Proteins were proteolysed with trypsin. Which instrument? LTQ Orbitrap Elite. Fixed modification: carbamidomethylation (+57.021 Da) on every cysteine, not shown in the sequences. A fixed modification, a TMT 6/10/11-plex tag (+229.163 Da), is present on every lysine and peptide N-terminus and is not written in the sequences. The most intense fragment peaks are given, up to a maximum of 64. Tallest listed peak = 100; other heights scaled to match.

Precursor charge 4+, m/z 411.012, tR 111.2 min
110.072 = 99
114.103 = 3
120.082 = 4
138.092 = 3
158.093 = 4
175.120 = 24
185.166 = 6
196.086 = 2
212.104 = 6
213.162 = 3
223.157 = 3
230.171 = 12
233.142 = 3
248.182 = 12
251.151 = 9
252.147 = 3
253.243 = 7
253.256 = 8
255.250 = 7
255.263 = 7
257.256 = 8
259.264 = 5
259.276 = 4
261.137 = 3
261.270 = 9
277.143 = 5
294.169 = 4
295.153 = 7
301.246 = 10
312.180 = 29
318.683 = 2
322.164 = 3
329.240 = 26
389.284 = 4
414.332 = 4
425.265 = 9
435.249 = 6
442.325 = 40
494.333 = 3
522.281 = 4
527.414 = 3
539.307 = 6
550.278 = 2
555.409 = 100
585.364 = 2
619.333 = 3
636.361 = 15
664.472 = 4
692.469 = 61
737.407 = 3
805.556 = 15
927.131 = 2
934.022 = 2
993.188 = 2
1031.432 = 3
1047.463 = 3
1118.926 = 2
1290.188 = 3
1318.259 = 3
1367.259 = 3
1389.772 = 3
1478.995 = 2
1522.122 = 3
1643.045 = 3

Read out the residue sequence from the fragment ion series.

A precursor at m/z 411.012 with charge 4+ means a neutral mass of 1640.019 Da.

Reading the y ions from the C-terminus, with water plus a proton (19.018) as the start:
y1 175.120: +156.102 = R
y2 312.180: +137.060 = H
y3 425.265: +113.085 = L/I
y4 539.307: +114.042 = N
y5 636.361: +97.054 = P
y6 737.407: +101.046 = T
From: last y ion; to: whole peptide (MH+); difference: 903.62 = a stretch that the mass alone does not identify

In the b series, reading runs from the N-terminus and begins at a proton (1.007):
b1 329.240: +328.233 = V with the terminal +229.16
b2 442.325: +113.085 = L/I
b3 555.409: +113.084 = L/I
b4 692.469: +137.060 = H
b5 805.556: +113.087 = L/I

From b 805.556, y 737.407 and the neutral mass: 99.07 = V

Match = VLLHLVTPNIHR, mass (calc.) = 1640.009 Da. The steps do not tell L from I, so the letters chosen there are not shown by the ladders.

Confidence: 0.99
Labelled peaks: b3 (555.409); immonium H (110.072); b4 (692.469); b2 (442.325); y2 (312.180); b1 (329.240); y1 (175.120); y5 (636.361); b5 (805.556); whole tag (230.171); a1 (301.246); y3 (425.265); LH internal (251.151); y2-17 (295.153); y4 (539.307); LV-28 internal (185.166); PN internal (212.104); y1-17 (158.093); a2 (414.332); a4 (664.472); y4-17 (522.281); y2-18 (294.169); LH-28 internal (223.157); y5-17 (619.333); y6 (737.407); b7-18^2+ (494.333); LV internal (213.162); a3 (527.414); y5^2+ (318.683)